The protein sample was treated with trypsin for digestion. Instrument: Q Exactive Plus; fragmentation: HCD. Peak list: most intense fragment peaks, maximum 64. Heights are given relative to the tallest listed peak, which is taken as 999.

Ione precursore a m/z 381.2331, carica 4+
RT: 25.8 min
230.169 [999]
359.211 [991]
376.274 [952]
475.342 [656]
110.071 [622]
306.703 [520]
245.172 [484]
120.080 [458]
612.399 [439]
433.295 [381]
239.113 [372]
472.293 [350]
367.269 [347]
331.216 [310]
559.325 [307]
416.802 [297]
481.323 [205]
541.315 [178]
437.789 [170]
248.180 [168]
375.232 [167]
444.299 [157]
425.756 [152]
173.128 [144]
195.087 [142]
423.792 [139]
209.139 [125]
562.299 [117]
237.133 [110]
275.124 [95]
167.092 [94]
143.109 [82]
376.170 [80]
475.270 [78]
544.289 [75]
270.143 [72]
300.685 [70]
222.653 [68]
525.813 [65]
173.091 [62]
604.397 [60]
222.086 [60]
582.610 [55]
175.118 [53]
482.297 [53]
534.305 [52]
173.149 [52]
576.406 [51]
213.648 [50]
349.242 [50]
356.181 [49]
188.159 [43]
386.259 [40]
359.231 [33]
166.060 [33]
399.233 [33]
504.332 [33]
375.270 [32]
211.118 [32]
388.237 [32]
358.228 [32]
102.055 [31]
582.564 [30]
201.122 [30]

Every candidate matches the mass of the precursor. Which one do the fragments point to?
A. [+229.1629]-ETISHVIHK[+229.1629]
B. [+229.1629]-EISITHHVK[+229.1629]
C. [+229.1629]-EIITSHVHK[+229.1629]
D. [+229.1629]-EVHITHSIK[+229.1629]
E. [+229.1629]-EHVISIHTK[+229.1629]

B
The matched b and y ions number 2 for A, 11 for B, 7 for C, 2 for D and 2 for E.

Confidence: 99%
Matched peaks: 102.055 is imm E, 110.071 is imm H, 173.128 is int. IS-CO, 201.122 is int. IS, 209.139 is int. HV-CO, 211.118 is int. TH-CO, 230.169 is cleaved tag, 237.133 is int. HV, 239.113 is int. TH, 275.124 is int. HH, 306.703 is y3^2, 331.216 is a1, 359.211 is b1, 375.232 is y4^2, 376.170 is int. THH, 376.274 is y1, 425.756 is y5^2, 444.299 is a2, 472.293 is b2, 475.342 is y2, 482.297 is y6^2, 525.813 is y7^2, 541.315 is b3-H2O, 559.325 is b3, 612.399 is y3